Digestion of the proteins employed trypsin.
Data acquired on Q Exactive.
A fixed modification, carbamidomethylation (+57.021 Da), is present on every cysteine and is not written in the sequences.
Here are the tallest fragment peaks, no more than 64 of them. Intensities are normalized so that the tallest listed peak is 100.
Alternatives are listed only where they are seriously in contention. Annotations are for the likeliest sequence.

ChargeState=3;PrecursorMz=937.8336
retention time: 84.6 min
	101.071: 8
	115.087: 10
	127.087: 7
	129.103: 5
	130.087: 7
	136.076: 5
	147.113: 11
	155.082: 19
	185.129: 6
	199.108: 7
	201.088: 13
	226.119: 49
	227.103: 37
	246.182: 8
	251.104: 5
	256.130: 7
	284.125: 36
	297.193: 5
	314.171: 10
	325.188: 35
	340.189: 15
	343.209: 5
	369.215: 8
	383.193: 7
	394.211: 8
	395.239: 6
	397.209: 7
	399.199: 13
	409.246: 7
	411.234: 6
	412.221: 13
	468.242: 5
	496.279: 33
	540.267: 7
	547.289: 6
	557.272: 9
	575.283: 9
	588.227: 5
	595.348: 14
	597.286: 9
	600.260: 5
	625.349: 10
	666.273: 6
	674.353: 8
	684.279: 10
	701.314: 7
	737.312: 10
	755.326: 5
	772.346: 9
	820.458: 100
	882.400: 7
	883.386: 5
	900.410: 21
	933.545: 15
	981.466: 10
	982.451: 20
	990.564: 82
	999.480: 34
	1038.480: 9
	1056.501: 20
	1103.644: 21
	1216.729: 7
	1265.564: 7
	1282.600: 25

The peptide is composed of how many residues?
Residue count: 27.

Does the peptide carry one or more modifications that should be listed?
No, none to report.

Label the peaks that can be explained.
147.113 is y1 | 246.182 is y2 | 409.246 is y3 | 496.279 is y4 | 595.348 is y5 | 820.458 is y7 | 933.545 is y8 | 990.564 is y9 | 1103.644 is y10 | 1216.729 is y11 | 600.260 is b6 | 701.314 is b7 | 772.346 is b8 | 900.410 is b9 | 999.480 is b10 | 1056.501 is b11 | 1282.600 is b13 | 129.103 is y1-H2O | 130.087 is y1-NH3 | 684.279 is b7-NH3 | 755.326 is b8-NH3 | 882.400 is b9-H2O | 883.386 is b9-NH3 | 981.466 is b10-H2O | 982.451 is b10-NH3 | 1038.480 is b11-H2O | 1265.564 is b13-NH3 | 101.071 is a1 | 127.087 is int(GP-CO) | 155.082 is int(GP) | 185.129 is int(AI) | 199.108 is int(PE-CO) | 201.088 is int(AE) | 226.119 is int(PQ) | 227.103 is int(PE) | 251.104 is int(SY) | 284.125 is int(GPE) | 314.171 is int(EIA) | 325.188 is int(PQV) | 340.189 is int(PEI) | 383.193 is int(VGPE) | 397.209 is int(GPEI) | 412.221 is int(PQVS) | 540.267 is int(PEIAE) | 575.283 is int(PQVSY) | 674.353 is int(PQVSYV) | 136.076 is Imm-Y

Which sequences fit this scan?
QAIDGDTAQVGPEIAELLGLPQVSYVK
Assignment confidence: 0.99
Lower-ranked matches: -

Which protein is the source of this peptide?
Electron transfer flavoprotein subunit beta (etfB, A0A0B7GYW9, Treponema phagedenis), residues 118 to 144.

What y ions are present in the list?
y1, y2, y3, y4, y5, y7, y8, y9, y10 and y11.

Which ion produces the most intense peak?
The peak at m/z 820.458 is y7: the last 7 residues (PQVSYVK), charge 1+.

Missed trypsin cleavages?
None present.